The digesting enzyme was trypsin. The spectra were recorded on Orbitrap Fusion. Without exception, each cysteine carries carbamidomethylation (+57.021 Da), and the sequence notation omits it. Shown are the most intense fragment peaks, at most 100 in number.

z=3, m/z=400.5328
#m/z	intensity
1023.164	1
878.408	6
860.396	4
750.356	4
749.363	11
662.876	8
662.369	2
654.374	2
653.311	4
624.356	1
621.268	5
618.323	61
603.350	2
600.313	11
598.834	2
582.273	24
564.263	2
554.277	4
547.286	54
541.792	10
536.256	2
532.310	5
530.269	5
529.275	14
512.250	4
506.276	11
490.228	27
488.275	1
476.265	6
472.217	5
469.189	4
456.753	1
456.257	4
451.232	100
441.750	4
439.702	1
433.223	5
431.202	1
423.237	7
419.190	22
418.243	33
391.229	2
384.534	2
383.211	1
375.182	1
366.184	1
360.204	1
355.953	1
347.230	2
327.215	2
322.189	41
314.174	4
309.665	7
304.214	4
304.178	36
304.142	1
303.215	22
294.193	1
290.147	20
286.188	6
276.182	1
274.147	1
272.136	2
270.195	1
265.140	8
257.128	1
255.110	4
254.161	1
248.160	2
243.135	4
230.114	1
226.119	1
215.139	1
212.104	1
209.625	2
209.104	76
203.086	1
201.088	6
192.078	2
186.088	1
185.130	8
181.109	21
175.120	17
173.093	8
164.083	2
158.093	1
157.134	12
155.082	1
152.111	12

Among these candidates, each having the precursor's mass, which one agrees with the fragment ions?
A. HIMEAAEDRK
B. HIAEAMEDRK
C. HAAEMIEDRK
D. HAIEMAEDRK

Option D. b and y ions with a match: 10 for A, 14 for B, 8 for C and 17 for D.

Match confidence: near certain, 99%
Identified fragments:
152.111 y2++
157.134 int. AI-CO
173.093 int. AE-CO
181.109 a2
185.130 int. AI
201.088 int. AE
203.086 int. MA
209.104 b2
209.625 y3++
215.139 int. IE-CO
226.119 b4++
243.135 int. IE
265.140 y4-H2O++
272.136 int. DR
274.147 y4++
286.188 y2-NH3
294.193 a3
303.215 y2
304.178 b3-H2O
309.665 y5++
314.174 int. AIE
322.189 b3
366.184 y6-H2O++
375.182 y6++
418.243 y3
423.237 a4
433.223 b4-H2O
451.232 b4
472.217 int. AEDR
529.275 y4-H2O
547.286 y4
554.277 a5
564.263 b5-H2O
582.273 b5
600.313 y5-H2O
618.323 y5
653.311 b6
749.363 y6
860.396 y7-H2O
878.408 y7